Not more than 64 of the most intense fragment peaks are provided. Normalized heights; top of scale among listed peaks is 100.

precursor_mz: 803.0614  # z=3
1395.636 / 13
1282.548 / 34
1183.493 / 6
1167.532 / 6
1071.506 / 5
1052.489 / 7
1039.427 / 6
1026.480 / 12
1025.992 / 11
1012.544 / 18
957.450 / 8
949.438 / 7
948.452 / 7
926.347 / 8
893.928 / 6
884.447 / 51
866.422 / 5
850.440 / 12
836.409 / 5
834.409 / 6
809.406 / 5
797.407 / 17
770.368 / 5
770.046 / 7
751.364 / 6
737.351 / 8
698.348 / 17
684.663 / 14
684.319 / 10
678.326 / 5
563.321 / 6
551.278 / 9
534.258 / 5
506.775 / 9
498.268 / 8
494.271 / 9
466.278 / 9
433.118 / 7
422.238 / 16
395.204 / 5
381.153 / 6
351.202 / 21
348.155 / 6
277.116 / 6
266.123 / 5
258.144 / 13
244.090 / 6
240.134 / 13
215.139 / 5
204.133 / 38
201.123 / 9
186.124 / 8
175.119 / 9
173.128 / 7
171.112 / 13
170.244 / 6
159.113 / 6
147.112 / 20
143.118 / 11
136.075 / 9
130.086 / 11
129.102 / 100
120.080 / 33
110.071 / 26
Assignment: VASVHQDLSDDDIKSVFEAFGK [99%]
Elemental formula: C106H163N27O37
Backbone bonds with an ion: 18 of 21
Protein's organism: Homo sapiens
Neutral mass: 2406.162 Da
Order not fixed by the main ion series: V1-A2, Q6-D7, S9-D10
Fragment assignments:
| m/z | ion |
|---|---|
| 129.102 | y1-H2O+ |
| 884.447 | y8+ |
| 204.133 | y2+ |
| 1282.548 | b12+ |
| 120.080 | F immonium |
| 110.071 | H immonium |
| 351.202 | y3+ |
| 147.112 | y1+ |
| 1012.544 | y9+ |
| 698.348 | y6+ |
| 797.407 | y7+ |
| 422.238 | y4+ |
| 258.144 | b3+ |
| 171.112 | b2+ |
| 240.134 | b3-H2O+ |
| 1395.636 | b13+ |
| 850.440 | b8+ |
| 130.086 | y1-NH3+ |
| 1025.992 | y18++ |
| 143.118 | a2+ |
| 494.271 | b5+ |
| 551.278 | y5+ |
| 506.775 | y9++ |
| 201.123 | internal LS |
| 466.278 | a5+ |
| 186.124 | y2-H2O+ |
| 957.450 | y17++ |
| 737.351 | b7+ |
| 498.268 | y9-NH3++ |
| 948.452 | y17-H2O++ |
| 1052.489 | b10+ |
| 173.128 | internal LS-CO |
| 433.118 | internal SDDD |
| 244.090 | internal QD |
| 1167.532 | b11+ |
| 563.321 | y10++ |
| 381.153 | internal HQD |
| 348.155 | internal FEA |
| 277.116 | internal FE |
| 770.368 | y14-H2O++ |
| 266.123 | internal HQ |
| 534.258 | y5-NH3+ |
| 395.204 | internal ASVH |

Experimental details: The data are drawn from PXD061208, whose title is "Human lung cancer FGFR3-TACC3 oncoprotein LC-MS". Species: Homo sapiens. Sample details: strain: A549; material: cell lysate immunoprecipitate; genotype: FGFR3 overexpression; extract: anti-FLAG immunoprecipitation. The digestion used trypsin. MS/MS on Orbitrap Exploris 480, fragmentation by HCD.